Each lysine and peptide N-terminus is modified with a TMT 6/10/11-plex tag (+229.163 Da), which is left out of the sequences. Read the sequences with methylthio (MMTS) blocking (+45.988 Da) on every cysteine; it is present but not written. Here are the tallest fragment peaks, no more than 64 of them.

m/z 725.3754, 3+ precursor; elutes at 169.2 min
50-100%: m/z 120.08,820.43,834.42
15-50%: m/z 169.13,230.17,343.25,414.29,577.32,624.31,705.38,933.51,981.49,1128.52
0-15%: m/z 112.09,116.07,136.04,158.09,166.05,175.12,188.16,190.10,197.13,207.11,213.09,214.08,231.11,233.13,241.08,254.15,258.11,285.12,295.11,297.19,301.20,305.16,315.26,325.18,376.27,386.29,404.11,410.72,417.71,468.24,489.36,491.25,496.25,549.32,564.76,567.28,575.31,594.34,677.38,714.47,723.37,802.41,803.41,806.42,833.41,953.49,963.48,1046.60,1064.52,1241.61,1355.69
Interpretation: LAM(diox)QEFM(ox)ILPVGASSFR
Assignment confidence: 0.90
Could also be: none close
Mods: dioxidation on M3 and oxidation on M7 | Theoretical neutral mass: 2173.1114 Da | Precursor mass error: -3.2 ppm | Matched intensity: 83% | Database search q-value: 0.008 | Neutral mass: 2173.104 Da | Order not shown by the fragments: S14-F16
Peak identities: {"immonium R-NH3": 112.09, "immonium F": 120.08, "y_1-NH3": 158.09, "int. PV-CO": 169.13, "y_1": 175.12, "int. PV": 197.13, "whole tag": 230.17, "int. PVG": 254.15, "int. QE": 258.11, "int. FM(ox)": 295.11, "y_2-NH3": 305.16, "a_1": 315.26, "int. PVGA": 325.18, "b_1": 343.25, "a_2": 386.29, "y_8^2": 410.72, "b_2": 414.29, "y_4": 496.25, "a_3": 549.32, "y_5": 567.28, "b_3": 577.32, "y_6": 624.31, "a_4": 677.38, "b_4": 705.38, "y_7": 723.37, "y_8-H2O": 802.41, "y_8-NH3": 803.41, "a_5": 806.42, "y_8": 820.43, "b_5": 834.42, "y_9": 933.51, "a_6": 953.49, "b_6-H2O": 963.48, "b_6": 981.49, "y_10": 1046.60, "b_7-CH4SO": 1064.52, "b_7": 1128.52, "b_8": 1241.61}

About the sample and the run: Organisms in this study: Mus musculus and Rattus norvegicus. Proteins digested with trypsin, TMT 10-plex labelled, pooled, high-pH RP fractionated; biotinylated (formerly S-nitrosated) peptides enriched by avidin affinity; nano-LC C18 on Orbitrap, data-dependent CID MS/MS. Protease: trypsin. Instrument of acquisition: Q Exactive HF.